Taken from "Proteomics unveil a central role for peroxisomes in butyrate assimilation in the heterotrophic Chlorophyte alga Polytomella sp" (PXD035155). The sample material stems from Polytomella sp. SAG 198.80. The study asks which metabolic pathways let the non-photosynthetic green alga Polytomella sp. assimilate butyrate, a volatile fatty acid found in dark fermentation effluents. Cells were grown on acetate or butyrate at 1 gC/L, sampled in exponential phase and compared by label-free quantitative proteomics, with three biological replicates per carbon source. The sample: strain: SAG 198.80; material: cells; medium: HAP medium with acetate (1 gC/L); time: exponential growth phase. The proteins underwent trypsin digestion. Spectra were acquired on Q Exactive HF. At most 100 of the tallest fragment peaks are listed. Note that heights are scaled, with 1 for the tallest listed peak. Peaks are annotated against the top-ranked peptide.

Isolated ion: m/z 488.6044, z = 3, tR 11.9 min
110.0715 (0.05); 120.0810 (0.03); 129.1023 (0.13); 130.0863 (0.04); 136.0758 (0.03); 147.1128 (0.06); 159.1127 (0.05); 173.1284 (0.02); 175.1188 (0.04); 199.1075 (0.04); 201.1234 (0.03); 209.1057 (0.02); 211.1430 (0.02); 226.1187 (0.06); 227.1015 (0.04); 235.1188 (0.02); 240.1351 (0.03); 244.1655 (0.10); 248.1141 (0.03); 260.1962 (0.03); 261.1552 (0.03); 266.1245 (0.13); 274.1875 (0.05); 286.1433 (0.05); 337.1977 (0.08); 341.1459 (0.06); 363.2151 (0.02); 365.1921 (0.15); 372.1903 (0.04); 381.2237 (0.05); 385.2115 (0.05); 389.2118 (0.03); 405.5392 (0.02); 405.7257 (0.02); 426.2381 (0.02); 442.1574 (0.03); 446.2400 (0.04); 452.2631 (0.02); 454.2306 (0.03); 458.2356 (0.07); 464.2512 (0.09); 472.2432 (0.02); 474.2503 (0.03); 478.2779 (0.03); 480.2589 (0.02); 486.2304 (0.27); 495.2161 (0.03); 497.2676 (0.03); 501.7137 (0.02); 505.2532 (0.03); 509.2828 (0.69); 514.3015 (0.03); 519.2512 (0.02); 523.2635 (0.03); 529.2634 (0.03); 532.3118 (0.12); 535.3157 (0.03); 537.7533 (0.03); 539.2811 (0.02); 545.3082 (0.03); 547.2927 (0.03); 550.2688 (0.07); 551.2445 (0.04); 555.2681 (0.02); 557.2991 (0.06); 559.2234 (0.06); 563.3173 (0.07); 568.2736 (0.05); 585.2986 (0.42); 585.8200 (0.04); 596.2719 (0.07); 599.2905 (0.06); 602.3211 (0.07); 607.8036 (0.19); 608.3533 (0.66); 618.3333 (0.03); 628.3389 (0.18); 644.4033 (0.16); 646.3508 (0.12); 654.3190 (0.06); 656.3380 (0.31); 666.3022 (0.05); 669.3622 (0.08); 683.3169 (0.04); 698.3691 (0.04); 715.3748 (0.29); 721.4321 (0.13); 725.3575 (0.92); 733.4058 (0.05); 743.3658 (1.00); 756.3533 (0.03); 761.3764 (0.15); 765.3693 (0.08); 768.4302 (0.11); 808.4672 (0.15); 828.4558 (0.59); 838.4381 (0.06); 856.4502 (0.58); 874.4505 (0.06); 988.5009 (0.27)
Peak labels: {"147.1128": "y(1)", "244.1655": "y(2)", "381.2237": "y(3)", "452.2631": "y(4)", "509.2828": "y(5)", "608.3533": "y(6)", "721.4321": "y(7)", "808.4672": "y(8)", "486.2304": "b(4)", "585.2986": "b(5)", "656.3380": "b(6)", "743.3658": "b(7)", "372.1903": "b(7)^2", "856.4502": "b(8)", "129.1023": "y(1)-H2O", "130.0863": "y(1)-NH3", "363.2151": "y(3)-H2O", "545.3082": "y(11)-H2O^2", "568.2736": "b(5)-NH3", "725.3575": "b(7)-H2O", "838.4381": "b(8)-H2O", "458.2356": "a(4)", "628.3389": "a(6)", "715.3748": "a(7)", "828.4558": "a(8)", "173.1284": "int. SL-CO", "201.1234": "int. SL", "235.1188": "int. HP", "266.1245": "int. GAH", "365.1921": "int. VGAH", "110.0715": "imm H"}
Rank 1: AREEVASLVGAHPK [high, 99%]
Modifications: none | Formula: C63H106N20O20 | Matched intensity: 67% | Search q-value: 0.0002